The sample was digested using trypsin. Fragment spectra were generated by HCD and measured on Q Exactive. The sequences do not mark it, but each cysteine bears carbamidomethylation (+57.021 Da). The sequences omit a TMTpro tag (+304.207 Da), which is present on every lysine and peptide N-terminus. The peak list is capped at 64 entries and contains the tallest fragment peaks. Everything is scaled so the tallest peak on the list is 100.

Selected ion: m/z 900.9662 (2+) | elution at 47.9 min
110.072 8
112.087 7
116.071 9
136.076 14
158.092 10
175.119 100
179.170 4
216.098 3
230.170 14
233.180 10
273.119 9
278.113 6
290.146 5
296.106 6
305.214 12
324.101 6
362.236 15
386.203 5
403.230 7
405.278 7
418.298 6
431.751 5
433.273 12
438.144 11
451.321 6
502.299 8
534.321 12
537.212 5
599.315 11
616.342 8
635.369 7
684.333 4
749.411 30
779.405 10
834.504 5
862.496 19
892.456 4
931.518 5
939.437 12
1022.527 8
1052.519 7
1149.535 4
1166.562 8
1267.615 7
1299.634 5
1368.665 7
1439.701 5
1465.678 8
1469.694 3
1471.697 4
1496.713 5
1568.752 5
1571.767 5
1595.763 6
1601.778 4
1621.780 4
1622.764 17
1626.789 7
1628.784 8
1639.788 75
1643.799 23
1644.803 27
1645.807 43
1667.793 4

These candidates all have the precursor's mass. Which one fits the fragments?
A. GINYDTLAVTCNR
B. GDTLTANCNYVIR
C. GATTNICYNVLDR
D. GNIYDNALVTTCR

Candidate C.

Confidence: near certain, 99%
Ions assigned: 175.119 y1 | 749.411 b5 | 862.496 b6 | 362.236 b1 | 136.076 immonium Y | 534.321 b3 | 433.273 b2 | 305.214 intact tag | 939.437 y7 | 599.315 y5-NH3 | 438.144 int CYN | 158.092 y1-NH3 | 779.405 y6 | 273.119 y2-NH3 | 616.342 y5 | 502.299 y4 | 1022.527 b7 | 1166.562 y9 | 1368.665 y11 | 1267.615 y10 | 635.369 b4 | 405.278 a2 | 403.230 y3 | 112.087 immonium R-NH3 | 1052.519 y8 | 296.106 int CY-CO | 324.101 int CY | 278.113 int YN | 1299.634 b9 | 537.212 int CYNV | 834.504 a6 | 386.203 y3-NH3 | 290.146 y2 | 1439.701 y12 | 1149.535 y9-NH3 | 892.456 precursor-NH3 2+ | 216.098 int TN